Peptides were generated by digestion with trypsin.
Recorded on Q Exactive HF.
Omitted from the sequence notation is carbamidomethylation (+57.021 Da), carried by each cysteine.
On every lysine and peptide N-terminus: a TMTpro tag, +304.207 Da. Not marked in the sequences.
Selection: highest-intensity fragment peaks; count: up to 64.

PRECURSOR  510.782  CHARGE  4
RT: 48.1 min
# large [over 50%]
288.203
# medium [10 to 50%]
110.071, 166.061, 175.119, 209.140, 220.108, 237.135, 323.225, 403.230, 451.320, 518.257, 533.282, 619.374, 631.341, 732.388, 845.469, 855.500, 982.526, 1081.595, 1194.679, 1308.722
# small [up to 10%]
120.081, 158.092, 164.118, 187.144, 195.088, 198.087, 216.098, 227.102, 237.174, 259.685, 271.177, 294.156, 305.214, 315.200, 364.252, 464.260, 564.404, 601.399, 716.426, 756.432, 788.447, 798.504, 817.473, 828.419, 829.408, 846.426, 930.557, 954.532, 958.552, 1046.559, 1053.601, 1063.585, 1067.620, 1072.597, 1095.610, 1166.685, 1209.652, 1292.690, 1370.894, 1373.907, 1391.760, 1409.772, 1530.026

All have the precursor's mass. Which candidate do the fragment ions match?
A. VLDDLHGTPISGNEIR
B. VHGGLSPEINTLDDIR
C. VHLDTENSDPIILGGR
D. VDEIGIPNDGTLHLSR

The answer is B, VHGGLSPEINTLDDIR. Count the b and y ions that match: 2 for A, 13 for B, 3 for C and 1 for D.

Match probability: 0.99
Identified fragments: [(110.071, "imm H"), (158.092, "y1-NH3"), (175.119, "y1"), (195.088, "HG internal"), (198.087, "NT-H2O internal"), (216.098, "NT internal"), (227.102, "PE internal"), (271.177, "b2++"), (288.203, "y2"), (305.214, "intact tag"), (403.230, "y3"), (518.257, "y4"), (631.341, "y5"), (732.388, "y6"), (828.419, "y7-H2O"), (829.408, "y7-NH3"), (846.426, "y7"), (855.500, "b6"), (1053.601, "a8"), (1063.585, "b8-H2O"), (1081.595, "b8"), (1166.685, "a9"), (1194.679, "b9"), (1308.722, "b10"), (1391.760, "b11-H2O"), (1409.772, "b11")]